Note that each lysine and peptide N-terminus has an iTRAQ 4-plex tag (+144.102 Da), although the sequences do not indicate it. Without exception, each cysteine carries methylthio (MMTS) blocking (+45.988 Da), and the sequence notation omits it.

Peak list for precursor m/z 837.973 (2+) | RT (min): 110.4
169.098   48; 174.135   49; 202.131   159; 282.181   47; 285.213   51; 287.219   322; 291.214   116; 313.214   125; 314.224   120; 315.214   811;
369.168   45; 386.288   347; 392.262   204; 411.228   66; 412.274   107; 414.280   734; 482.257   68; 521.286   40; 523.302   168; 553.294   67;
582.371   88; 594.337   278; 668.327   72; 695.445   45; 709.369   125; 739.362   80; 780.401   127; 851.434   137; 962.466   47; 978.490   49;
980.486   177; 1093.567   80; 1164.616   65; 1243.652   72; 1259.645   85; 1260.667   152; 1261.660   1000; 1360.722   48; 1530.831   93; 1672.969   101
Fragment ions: 169.098 int PA | 174.135 a1 | 202.131 b1 | 282.181 int PAI | 287.219 a2 | 291.214 y1 | 315.214 b2 | 386.288 a3 | 392.262 y2 | 414.280 b3 | 482.257 int PAIEA | 523.302 y3 | 553.294 int PAIEAA | 582.371 b5 | 594.337 y4 | 695.445 b6 | 709.369 y5 | 780.401 y6 | 851.434 y7 | 962.466 y8-H2O | 980.486 y8 | 1093.567 y9 | 1164.616 y10 | 1243.652 y11-H2O | 1261.660 y11 | 1360.722 y12
Proposed peptides: {"GLVPAIEAADAMTK": "99%"}
Modified residues: only the fixed ones
Calculated mass: 1673.9266 Da
Explained intensity: 82%
Bonds covered: 13 of 13
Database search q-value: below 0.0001
Precursor neutral mass: 1673.931 Da

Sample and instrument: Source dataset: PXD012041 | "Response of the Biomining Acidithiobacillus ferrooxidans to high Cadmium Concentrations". Sample: Acidithiobacillus ferrooxidans ATCC 53993. Experimental condition: strain: ATCC 53993; material: cells; itraq mix: control (114), adapted to 100 mM CdSO4 (115), 60 min shock in 75 mM CdSO4 (116). Enzyme: trypsin. The instrument was TripleTOF 5600.